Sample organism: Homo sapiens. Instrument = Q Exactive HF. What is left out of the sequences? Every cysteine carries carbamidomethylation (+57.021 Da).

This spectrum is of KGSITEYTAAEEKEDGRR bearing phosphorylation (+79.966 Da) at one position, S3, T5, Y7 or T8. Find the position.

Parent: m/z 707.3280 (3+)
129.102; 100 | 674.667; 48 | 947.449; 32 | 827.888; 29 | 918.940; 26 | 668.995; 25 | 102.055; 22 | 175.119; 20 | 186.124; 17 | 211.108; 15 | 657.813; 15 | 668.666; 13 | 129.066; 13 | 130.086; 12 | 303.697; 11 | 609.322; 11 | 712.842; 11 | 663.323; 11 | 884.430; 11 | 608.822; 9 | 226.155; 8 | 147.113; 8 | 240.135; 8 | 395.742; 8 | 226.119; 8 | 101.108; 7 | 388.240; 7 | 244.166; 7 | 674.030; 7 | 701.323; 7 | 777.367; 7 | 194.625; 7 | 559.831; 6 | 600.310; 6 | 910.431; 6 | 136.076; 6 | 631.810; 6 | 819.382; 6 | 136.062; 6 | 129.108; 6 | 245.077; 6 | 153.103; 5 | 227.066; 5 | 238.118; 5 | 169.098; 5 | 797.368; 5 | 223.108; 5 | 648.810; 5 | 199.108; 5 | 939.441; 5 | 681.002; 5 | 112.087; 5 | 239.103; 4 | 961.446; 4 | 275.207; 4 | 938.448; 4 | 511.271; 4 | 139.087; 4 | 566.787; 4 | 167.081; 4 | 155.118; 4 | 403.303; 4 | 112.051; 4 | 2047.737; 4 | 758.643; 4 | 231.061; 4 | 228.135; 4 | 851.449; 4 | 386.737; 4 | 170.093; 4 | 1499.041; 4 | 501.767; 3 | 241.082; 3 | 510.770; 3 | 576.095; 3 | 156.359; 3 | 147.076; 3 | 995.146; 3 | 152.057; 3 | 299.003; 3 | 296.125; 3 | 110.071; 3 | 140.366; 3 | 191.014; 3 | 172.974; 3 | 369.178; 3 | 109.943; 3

With the modification at S3, the peptide reads KGS[Phospho]ITEYTAAEEKEDGRR. On the basis of y14^2+ at 827.888 and y15^2+ at 884.430, the site that fits is S3, not T5. ion(s): y12^2+ at 712.842, y14^2+ at 827.888 and y15^2+ at 884.430 | fits: S3 | does not fit: Y7. Ion(s) y12^2+ at 712.842, y14^2+ at 827.888 and y15^2+ at 884.430: match for S3, no match for T8.

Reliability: almost certain
Ion assignments: 101.108 a1, 102.055 imm E, 112.087 imm R-17, 136.076 imm Y, 169.098 b2-17, 175.119 y1, 186.124 b2, 194.625 y3^2+, 388.240 y3, 674.667 prec-98^3+, 701.323 prec-18^3+, 712.842 y12^2+, 777.367 y13^2+, 819.382 y14-17^2+, 827.888 y14^2+, 884.430 y15^2+, 918.940 y16-98^2+, 947.449 y17-98^2+